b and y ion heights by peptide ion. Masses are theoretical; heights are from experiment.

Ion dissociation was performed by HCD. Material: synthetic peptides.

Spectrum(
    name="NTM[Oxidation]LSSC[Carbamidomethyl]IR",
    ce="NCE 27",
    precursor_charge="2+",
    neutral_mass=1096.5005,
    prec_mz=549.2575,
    masses=np.array([175.119, 216.098, 288.203, 311.652, 363.133, 368.195, 441.712, 448.234, 476.217, 492.236, 535.266, 563.249, 622.298, 650.281, 735.382, 810.312, 882.417, 923.396, 983.465]),
    heights=np.array([12, 34, 5, 1, 32, 1, 26, 12, 9, 36, 38, 3, 100, 1, 73, 1, 42, 1, 1]),
    ann=["y1", "b2", "y2", "y5²⁺", "b3", "y6²⁺", "y7²⁺", "y3", "b4", "y8²⁺", "y4", "b5", "y5", "b6", "y6", "b7", "y7", "b8", "y8"]
)

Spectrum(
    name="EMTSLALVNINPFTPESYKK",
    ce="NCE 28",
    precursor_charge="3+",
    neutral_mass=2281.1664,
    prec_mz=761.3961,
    masses=np.array([147.113, 261.090, 275.208, 362.138, 376.203, 438.271, 449.170, 525.303, 548.787, 562.254, 605.809, 633.291, 654.346, 662.351, 719.372, 746.375, 751.398, 768.906, 825.448, 845.444, 852.446, 860.967, 917.509, 959.487, 961.025, 999.515, 1011.549, 1096.567, 1210.610, 1323.694, 1437.737, 1536.806]),
    heights=np.array([8, 24, 7, 8, 7, 2, 3, 7, 33, 5, 16, 5, 4, 10, 29, 7, 47, 50, 60, 4, 28, 100, 23, 4, 29, 7, 51, 74, 41, 8, 10, 3]),
    ann=["y1", "b2", "y2", "b3", "y6²⁺", "y3", "b4", "y4", "y9²⁺", "b5", "y10²⁺", "b6", "y5", "y11²⁺", "y12²⁺", "b7", "y6", "y13²⁺", "y14²⁺", "b8", "y7", "y15²⁺", "y16²⁺", "b9", "y17²⁺", "y8", "y18²⁺", "y9", "y10", "y11", "y12", "y13"]
)

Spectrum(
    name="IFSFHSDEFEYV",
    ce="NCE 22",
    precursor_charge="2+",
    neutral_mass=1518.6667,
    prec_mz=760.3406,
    masses=np.array([118.086, 261.160, 281.150, 410.192, 482.214, 555.748, 557.261, 620.269, 632.319, 701.801, 719.351, 834.378, 963.421, 1025.421, 1110.489, 1172.490, 1239.532, 1259.521, 1402.595, 1406.590]),
    heights=np.array([7, 7, 79, 4, 1, 3, 2, 41, 3, 31, 1, 2, 10, 1, 15, 1, 100, 6, 8, 1]),
    ann=["y1", "b2", "y2", "y3", "b8²⁺", "b9²⁺", "y4", "b10²⁺", "b5", "b11²⁺", "b6", "b7", "b8", "y8", "b9", "y9", "b10", "y10", "b11", "y11"]
)